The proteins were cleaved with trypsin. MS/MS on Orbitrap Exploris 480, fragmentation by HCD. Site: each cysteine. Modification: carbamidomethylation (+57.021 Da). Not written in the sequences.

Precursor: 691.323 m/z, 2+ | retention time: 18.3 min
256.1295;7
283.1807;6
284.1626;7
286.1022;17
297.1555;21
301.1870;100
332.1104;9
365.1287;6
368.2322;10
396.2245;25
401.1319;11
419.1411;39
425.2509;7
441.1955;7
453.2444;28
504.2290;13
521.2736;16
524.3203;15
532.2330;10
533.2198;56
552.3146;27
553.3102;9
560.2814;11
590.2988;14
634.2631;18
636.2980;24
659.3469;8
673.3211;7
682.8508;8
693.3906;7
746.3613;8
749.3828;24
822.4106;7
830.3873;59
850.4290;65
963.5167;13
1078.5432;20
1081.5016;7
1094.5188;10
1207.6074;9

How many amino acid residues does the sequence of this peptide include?
The peptide has 13 residues.

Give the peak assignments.
  301.1870 y3
  850.4290 y8
  419.1411 b4
  749.3828 y7
  636.2980 y6
  1078.5432 y10
  286.1022 b3-H2O
  521.2736 y5
  963.5167 y9
  401.1319 b4-H2O
  332.1104 int(SED)
  746.3613 b7
  284.1626 y3-NH3

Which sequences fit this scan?
SSEDITLDGYPGK [0.90]